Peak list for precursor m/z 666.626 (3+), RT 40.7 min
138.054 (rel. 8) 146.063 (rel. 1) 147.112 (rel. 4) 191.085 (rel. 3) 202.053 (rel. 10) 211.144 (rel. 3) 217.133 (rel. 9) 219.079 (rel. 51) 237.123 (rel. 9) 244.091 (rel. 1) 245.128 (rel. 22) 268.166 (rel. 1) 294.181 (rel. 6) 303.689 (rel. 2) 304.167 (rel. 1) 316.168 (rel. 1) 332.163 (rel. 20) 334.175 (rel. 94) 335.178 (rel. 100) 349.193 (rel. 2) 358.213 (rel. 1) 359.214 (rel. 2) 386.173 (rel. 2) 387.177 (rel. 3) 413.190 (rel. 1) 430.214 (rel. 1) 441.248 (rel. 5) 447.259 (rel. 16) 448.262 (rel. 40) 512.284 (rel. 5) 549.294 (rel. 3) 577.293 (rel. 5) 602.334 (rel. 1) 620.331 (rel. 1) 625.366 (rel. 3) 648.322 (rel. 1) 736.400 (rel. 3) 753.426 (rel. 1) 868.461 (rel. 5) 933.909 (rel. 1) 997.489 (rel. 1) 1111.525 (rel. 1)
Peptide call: MSDKDYM[Oxidation]NEDQLAFFK
How sure: 98%
Chemical formula: C87H128N20O30S2; Theoretical neutral mass: 1996.8547 Da; Share of listed intensity explained: 20%; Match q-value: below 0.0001; Residues the ladder does not order: D3-M7
Ions assigned:
138.054 (rel. 8)(n/a) 146.063 (rel. 1)(n/a) 147.112 (rel. 4)(y1) 191.085 (rel. 3)(a2) 202.053 (rel. 10)(n/a) 211.144 (rel. 3)(n/a) 217.133 (rel. 9)(n/a) 219.079 (rel. 51)(b2) 237.123 (rel. 9)(n/a) 244.091 (rel. 1)(n/a) 245.128 (rel. 22)(n/a) 268.166 (rel. 1)(n/a) 294.181 (rel. 6)(y2) 303.689 (rel. 2)(n/a) 304.167 (rel. 1)(n/a) 316.168 (rel. 1)(n/a) 332.163 (rel. 20)(n/a) 334.175 (rel. 94)(n/a) 335.178 (rel. 100)(n/a) 349.193 (rel. 2)(n/a) 358.213 (rel. 1)(n/a) 359.214 (rel. 2)(n/a) 386.173 (rel. 2)(n/a) 387.177 (rel. 3)(n/a) 413.190 (rel. 1)(n/a) 430.214 (rel. 1)(n/a) 441.248 (rel. 5)(y3) 447.259 (rel. 16)(n/a) 448.262 (rel. 40)(n/a) 512.284 (rel. 5)(y4) 549.294 (rel. 3)(n/a) 577.293 (rel. 5)(n/a) 602.334 (rel. 1)(n/a) 620.331 (rel. 1)(n/a) 625.366 (rel. 3)(y5) 648.322 (rel. 1)(n/a) 736.400 (rel. 3)(y6-NH3) 753.426 (rel. 1)(y6) 868.461 (rel. 5)(y7) 933.909 (rel. 1)(y15++) 997.489 (rel. 1)(y8) 1111.525 (rel. 1)(y9)

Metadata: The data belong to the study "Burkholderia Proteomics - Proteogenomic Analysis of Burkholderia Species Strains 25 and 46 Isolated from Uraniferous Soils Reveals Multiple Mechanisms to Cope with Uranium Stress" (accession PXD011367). Sample: Burkholderia sp. H5.7(2011). Experimental condition: strain: SRS-46; genome: SAMN08567954; material: cells; treatment: untreated (no uranium); dose: 0 µM uranium; time: 1 day; medium: 4 M medium with 0.04% yeast extract. The sample was digested using trypsin. The instrument was Q Exactive.